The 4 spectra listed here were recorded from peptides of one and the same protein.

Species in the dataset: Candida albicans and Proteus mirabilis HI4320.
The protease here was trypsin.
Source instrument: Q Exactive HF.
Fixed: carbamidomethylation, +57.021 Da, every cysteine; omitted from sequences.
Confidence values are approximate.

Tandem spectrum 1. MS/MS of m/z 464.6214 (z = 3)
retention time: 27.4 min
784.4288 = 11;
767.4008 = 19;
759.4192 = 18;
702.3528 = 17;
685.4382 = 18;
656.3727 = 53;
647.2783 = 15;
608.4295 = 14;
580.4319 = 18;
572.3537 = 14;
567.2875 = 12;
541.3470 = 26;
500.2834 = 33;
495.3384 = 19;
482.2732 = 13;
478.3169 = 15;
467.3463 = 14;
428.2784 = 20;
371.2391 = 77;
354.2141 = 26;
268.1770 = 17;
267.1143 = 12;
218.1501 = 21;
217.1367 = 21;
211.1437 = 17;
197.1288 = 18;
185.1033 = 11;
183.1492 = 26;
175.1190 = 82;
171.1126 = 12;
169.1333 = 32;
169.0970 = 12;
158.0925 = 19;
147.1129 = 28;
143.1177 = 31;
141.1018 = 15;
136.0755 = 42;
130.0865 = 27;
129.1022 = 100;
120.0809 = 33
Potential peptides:
- KRPLLQGVEPVR 99%
Assigned peaks:
158.0925: y1-NH3
175.1190: y1
268.1770: b2-NH3
354.2141: y3-NH3
371.2391: y3
467.3463: a4
478.3169: b4-NH3
482.2732: y4-H2O
495.3384: b4
500.2834: y4
580.4319: a5
608.4295: b5
656.3727: y6
767.4008: y7-NH3
784.4288: y7

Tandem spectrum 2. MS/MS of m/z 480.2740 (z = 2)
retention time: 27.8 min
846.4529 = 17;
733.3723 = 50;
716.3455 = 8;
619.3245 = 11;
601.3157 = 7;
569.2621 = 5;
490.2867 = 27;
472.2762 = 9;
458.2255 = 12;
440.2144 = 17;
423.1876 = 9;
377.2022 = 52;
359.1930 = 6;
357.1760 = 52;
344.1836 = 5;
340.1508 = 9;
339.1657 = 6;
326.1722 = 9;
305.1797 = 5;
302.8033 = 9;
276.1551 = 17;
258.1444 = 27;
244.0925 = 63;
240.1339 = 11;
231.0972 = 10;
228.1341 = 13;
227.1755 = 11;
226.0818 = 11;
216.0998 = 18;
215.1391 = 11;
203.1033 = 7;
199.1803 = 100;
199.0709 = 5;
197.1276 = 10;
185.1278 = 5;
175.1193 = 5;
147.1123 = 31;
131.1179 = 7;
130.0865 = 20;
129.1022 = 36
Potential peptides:
- IINELTEK 99%
Assigned peaks:
129.1022: y1-H2O
130.0865: y1-NH3
147.1123: y1
197.1276: internal LT-H2O
199.1803: a2
203.1033: internal TE-CO
215.1391: internal LT
216.0998: internal NE-CO
226.0818: internal NE-H2O
227.1755: b2
228.1341: internal IN
231.0972: internal TE
244.0925: internal NE
258.1444: y2-H2O
276.1551: y2
326.1722: internal ELT-H2O
339.1657: internal INE-H2O
344.1836: internal ELT
357.1760: internal INE
359.1930: y3-H2O
377.2022: y3
458.2255: internal NELT
472.2762: y4-H2O
490.2867: y4
601.3157: y5-H2O
619.3245: y5
716.3455: y6-NH3
733.3723: y6
846.4529: y7

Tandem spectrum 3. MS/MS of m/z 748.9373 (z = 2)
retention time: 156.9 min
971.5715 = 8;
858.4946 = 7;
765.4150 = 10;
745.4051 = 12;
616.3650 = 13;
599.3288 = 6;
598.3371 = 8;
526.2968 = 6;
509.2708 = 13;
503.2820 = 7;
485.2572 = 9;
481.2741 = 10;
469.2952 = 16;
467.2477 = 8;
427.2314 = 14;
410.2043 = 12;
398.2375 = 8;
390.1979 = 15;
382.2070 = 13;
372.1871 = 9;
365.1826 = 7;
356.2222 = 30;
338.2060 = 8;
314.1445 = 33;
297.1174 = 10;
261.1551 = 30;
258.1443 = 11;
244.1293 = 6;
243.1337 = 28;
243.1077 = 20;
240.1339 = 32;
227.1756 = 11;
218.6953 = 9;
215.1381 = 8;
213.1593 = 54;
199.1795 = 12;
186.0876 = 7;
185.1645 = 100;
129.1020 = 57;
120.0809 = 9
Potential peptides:
- IVANQIIELLEKN 99%
Assigned peaks:
185.1645: a2
186.0876: internal AN
199.1795: internal II-CO
213.1593: b2
215.1381: internal IE-CO
227.1756: internal II
240.1339: internal EK-H2O
243.1077: internal NQ
243.1337: internal IE
244.1293: y2-NH3
258.1443: internal EK
261.1551: y2
314.1445: internal ANQ
372.1871: y3-H2O
390.1979: y3
398.2375: b4
427.2314: internal ANQI
485.2572: internal ELLE
503.2820: y4
509.2708: b5-NH3
526.2968: b5
598.3371: y10-H2O++
616.3650: y5
745.4051: y6
858.4946: y7
971.5715: y8

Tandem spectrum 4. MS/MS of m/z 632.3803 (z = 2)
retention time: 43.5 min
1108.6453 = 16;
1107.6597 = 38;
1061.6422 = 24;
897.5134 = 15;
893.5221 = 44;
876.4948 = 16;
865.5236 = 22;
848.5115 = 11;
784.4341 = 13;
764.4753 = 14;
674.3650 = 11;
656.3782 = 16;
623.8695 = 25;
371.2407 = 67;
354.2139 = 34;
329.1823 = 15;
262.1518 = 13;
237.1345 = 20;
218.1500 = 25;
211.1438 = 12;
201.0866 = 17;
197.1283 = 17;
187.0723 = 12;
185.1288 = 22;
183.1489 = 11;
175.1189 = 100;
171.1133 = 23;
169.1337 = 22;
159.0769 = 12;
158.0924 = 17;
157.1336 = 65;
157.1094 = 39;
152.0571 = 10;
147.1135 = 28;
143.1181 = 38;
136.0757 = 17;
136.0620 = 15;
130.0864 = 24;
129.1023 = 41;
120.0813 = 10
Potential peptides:
- RPLLQGVEPVR 99%
Assigned peaks:
157.1094: y1-H2O
158.0924: y1-NH3
169.1337: internal PV-CO
175.1189: y1
183.1489: internal PL-CO
197.1283: internal PV
211.1438: internal PL
237.1345: b2-NH3
354.2139: y3-NH3
371.2407: y3
623.8695: parent-NH3++
656.3782: y6
764.4753: b7
784.4341: y7
865.5236: a8
876.4948: b8-NH3
893.5221: b8
897.5134: y8
1107.6597: y10

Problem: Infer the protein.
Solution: Shikimate kinase 1 (aroK, B4F0B0, Proteus mirabilis).

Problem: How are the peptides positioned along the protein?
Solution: IINELTEK (66-73), KRPLLQGVEPVR (119-130), RPLLQGVEPVR (120-130), IVANQIIELLEKN (161-173).

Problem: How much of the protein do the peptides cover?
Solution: Coverage 19% (33/173 residues).